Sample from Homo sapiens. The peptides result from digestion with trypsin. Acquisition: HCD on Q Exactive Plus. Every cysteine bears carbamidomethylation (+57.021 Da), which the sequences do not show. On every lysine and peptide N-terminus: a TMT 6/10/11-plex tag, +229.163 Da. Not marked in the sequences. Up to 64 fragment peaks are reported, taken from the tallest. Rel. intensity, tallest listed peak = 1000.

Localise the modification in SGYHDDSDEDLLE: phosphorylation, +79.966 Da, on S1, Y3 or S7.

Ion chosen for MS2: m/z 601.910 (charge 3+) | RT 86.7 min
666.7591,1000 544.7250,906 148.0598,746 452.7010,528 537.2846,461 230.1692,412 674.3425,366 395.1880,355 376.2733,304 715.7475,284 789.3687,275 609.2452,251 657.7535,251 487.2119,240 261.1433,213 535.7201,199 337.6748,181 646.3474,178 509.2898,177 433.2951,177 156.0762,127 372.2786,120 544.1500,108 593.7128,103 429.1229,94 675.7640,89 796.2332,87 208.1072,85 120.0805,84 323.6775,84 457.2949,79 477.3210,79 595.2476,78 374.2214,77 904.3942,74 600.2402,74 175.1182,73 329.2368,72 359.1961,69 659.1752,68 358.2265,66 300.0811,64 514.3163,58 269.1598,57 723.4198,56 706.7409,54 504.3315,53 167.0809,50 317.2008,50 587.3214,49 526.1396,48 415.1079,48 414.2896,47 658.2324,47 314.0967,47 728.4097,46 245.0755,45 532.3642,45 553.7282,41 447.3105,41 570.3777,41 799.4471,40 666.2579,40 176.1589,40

Compatible with b6(2+) at 452.7010, b3 at 537.2846 and b4 at 674.3425: S7. Not compatible: Y3. The ions b6(2+) at 452.7010, b3 at 537.2846 and b4 at 674.3425 fit S7 and not S1. It sits on S7: SGYHDDS(+79.97)DEDLLE.

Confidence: 99%
Peak labels:
- 148.0598: y1
- 230.1692: tag ion
- 245.0755: int DE
- 261.1433: y2
- 317.2008: b1
- 337.6748: b4(2+)
- 374.2214: b2
- 395.1880: b5(2+)
- 452.7010: b6(2+)
- 487.2119: b7-H3PO4(2+)
- 509.2898: a3
- 537.2846: b3
- 544.7250: b8-H3PO4(2+)
- 593.7128: b8(2+)
- 609.2452: b9-H3PO4(2+)
- 646.3474: a4
- 658.2324: b9(2+)
- 666.7591: b10-H3PO4(2+)
- 674.3425: b4
- 706.7409: b10-H2O(2+)
- 715.7475: b10(2+)
- 789.3687: b5
- 904.3942: b6